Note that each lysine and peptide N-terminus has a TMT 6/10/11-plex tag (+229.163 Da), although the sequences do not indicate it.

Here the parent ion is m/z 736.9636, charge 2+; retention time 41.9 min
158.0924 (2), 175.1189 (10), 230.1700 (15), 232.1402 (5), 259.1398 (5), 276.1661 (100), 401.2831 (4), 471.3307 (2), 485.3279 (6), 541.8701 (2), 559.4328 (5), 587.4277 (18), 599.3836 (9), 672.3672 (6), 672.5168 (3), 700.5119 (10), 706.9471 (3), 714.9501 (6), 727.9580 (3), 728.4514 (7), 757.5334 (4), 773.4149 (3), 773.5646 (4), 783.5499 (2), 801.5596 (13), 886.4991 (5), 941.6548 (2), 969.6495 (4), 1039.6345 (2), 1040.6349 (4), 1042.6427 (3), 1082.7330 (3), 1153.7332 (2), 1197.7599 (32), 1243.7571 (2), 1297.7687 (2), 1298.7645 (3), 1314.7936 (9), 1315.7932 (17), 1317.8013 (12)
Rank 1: KLTPALDTR
Assignment confidence: high, 99%
Not ruled out: none close
Molecular formula: C60[13C]8H119N15[15N]2O18
Error: -0.1 ppm
Bond coverage: 7 of 8
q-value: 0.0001
Measured neutral mass: 1471.913 Da
Order taken from the database: P4-A5
Identified fragments: 158.0924 y1-NH3, 175.1189 y1, 230.1700 cleaved tag, 259.1398 y2-NH3, 276.1661 y2, 485.3279 b5 2+, 541.8701 b6 2+, 559.4328 a1, 587.4277 b1, 599.3836 b7 2+, 672.3672 y6, 672.5168 a2, 700.5119 b2, 727.9580 prec-H2O 2+, 728.4514 prec-NH3 2+, 773.4149 y7, 773.5646 a3, 783.5499 b3-H2O, 801.5596 b3, 886.4991 y8, 941.6548 a5, 969.6495 b5, 1082.7330 b6, 1197.7599 b7

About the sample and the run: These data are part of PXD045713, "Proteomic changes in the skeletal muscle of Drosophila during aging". The sample comes from Drosophila melanogaster. Recorded for this sample: run type: fraction series; strain: w1118; material: thorax (skeletal muscle), male; mixed conditions: age 1 week and 8 weeks; fraction: 6. Digestion was done with trypsin. Instrument: Orbitrap Fusion; fragmentation: HCD.